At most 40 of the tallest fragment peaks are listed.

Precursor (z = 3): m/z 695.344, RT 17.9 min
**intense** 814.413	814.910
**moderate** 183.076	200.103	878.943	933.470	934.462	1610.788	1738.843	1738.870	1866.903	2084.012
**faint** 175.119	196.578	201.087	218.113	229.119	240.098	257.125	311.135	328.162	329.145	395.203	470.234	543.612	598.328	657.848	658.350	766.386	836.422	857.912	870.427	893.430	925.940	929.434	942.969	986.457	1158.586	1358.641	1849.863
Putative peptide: (ac)-SAQQPTDRPQPPKSEGYR (firm, 99%)
Elemental formula: C88H138N28O31
Intensity explained: 42%
Residues whose order the peaks leave open: S1-A2, P5-D7, P9-Q10, P12-E15, G16-Y17
Fragment assignments:
  175.119 y1
  183.076 b2-H2O
  201.087 b2
  311.135 b3-H2O
  328.162 int(AQQ)
  329.145 b3
  395.203 y3
  470.234 int(PTDR)
  657.848 y11(2+)
  814.413 y14(2+)
  836.422 y7
  933.470 y8
  1158.586 y10
  1610.788 y14-NH3
  1738.843 y15-NH3
  1866.903 y16-NH3
  2084.012 p

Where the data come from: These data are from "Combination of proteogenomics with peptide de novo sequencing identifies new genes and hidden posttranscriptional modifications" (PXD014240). This sample is of Sordaria macrospora origin. Sample details: strain: R19027 (wild type); genotype: wild type; genome: PRJNA391581; material: mycelium; time: 7 days; medium: BMM liquid medium; method: trypsin digestion, pH 8. The protein sample was treated with trypsin for digestion.